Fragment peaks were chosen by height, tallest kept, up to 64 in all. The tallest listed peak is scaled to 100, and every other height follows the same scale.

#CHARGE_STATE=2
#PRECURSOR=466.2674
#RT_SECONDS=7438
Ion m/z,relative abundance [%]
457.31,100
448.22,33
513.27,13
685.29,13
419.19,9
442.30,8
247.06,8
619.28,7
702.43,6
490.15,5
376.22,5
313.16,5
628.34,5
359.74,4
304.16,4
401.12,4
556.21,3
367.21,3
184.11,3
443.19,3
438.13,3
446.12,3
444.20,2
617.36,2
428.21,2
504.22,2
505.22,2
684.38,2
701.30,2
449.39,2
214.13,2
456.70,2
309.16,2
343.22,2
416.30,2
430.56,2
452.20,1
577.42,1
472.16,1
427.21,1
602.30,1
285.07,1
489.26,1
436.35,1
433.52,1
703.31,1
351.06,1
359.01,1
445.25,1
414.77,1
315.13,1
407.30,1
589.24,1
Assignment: [TMT6plex]-LLGDGDL (confidence 90%)
Mods: a TMT 6/10/11-plex tag on the N-terminus
Calculated monoisotopic mass: 930.5225 Da
Share of listed intensity explained: 53%
Backbone bonds with an ion: 3 of 6
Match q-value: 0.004
Neutral mass: 930.520 Da
Order not shown by the fragments: L1-G3, D6-L7
Assigned peaks: 247.06 (y(2)), 304.16 (y(3)), 419.19 (y(4)), 513.27 (b(3)), 628.34 (b(4)), 685.29 (b(5)), 401.12 (y(4)-H2O), 428.21 (a(2)), 457.31 (precursor-H2O²⁺)

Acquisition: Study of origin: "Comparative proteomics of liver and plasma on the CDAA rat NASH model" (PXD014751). Sample from Rattus norvegicus. The sample: strain: Han Wistar (RjHan:WI); time: 12 weeks on diet; diet: CDAA and CSAA animals mixed in one TMT plex. The protease here was trypsin. The instrument was Orbitrap Fusion Lumos, and the fragmentation method was CID. Expect fragment mass errors of up to 0.5 m/z.